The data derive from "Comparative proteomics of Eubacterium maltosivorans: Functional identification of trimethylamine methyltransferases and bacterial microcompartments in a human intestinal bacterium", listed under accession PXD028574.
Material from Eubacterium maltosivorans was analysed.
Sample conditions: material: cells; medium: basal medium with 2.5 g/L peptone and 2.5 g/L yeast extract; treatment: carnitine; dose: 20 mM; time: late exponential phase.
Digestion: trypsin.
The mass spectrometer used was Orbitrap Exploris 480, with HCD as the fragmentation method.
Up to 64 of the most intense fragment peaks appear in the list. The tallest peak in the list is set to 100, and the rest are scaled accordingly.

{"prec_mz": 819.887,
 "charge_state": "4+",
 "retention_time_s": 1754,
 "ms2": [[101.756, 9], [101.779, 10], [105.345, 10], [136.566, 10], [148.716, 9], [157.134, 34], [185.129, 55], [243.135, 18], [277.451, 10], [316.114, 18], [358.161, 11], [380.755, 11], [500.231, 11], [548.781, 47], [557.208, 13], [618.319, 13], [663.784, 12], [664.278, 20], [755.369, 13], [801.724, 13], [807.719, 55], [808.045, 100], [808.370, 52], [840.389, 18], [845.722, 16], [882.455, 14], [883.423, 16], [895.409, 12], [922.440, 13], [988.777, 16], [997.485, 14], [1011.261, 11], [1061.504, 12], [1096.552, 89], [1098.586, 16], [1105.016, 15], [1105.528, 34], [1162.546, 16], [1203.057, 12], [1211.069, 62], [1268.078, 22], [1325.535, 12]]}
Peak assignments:
y5: 618.319
y6: 755.369
y9: 1096.552
y9²⁺: 548.781
y15²⁺: 882.455
y18²⁺: 1061.504
y19²⁺: 1105.016
y20²⁺: 1162.546
y21²⁺: 1211.069
y21³⁺: 807.719
y22²⁺: 1268.078
y22³⁺: 845.722
b2: 185.129
a2: 157.134
internal IE: 243.135
internal EDA: 316.114
internal IED: 358.161
Match: ALIEDAENPDSENDFGHNVIPMLHEEGKR
Reliability: fairly confident
Mods: none
Chemical formula: C139H214N40O50S
Bond coverage: 10 of 28
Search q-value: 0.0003
Source protein: Glucose-1-phosphate adenylyltransferase (glgC, A0A4P9C7X1)
Residues: 204-232
Organism: Eubacterium maltosivorans
Neutral mass: 3275.519 Da
Order not fixed by the main ion series: A1-L2, I3-E7, E12-D14, F15-I20, P21-L23, E25-R29